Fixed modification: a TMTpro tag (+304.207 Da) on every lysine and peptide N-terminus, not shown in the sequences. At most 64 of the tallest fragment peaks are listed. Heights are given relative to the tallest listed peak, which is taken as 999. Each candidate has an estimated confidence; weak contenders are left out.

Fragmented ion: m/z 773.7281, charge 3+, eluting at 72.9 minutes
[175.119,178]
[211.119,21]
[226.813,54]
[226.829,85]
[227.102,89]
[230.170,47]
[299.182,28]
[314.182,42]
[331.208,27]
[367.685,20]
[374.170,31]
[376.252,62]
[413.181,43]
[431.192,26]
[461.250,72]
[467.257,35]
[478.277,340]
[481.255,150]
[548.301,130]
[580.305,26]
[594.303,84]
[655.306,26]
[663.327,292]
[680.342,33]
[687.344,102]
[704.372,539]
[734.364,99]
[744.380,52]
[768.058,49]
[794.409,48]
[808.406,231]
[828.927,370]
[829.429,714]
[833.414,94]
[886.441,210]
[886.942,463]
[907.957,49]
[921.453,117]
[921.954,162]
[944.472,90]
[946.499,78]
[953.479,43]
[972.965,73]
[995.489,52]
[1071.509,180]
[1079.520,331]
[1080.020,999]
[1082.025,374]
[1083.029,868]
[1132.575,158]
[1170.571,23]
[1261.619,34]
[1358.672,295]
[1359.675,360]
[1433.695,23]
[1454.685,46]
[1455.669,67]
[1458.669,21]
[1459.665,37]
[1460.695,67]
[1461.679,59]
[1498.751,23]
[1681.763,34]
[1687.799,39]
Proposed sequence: AGDDAARPEWLEPEFGVR (prob. 99%)
PTMs: only the fixed ones
Chemical formula: C97[13C]7H156N26[15N]2O32
Precursor error: +0.4 ppm
Intensity explained: 56%
Bonds covered: 13 of 17
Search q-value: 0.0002
Annotation: 175.119: y1, 227.102: int. PE, 299.182: int. AAR, 314.182: y3-17, 331.208: y3, 374.170: int. PEF, 376.252: b1, 413.181: int. PEW, 431.192: int. PEFG, 461.250: y4-17, 478.277: y4, 481.255: b7(2+), 548.301: b3, 594.303: b9(2+), 655.306: int. PEWLE, 663.327: b4, 687.344: b10(2+), 704.372: y6, 734.364: b5, 768.058: precursor-17(3+), 808.406: b12(2+), 828.927: y14(2+), 829.429: y14(2+) isotope, 833.414: y7, 886.441: y15(2+), 921.453: b14(2+), 921.954: b14(2+) isotope, 944.472: b7-17, 946.499: y8, 1132.575: y9, 1170.571: b9-17, 1261.619: y10, 1358.672: y11, 1359.675: y11 isotope

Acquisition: enzyme=trypsin. Recorded on Orbitrap Fusion Lumos.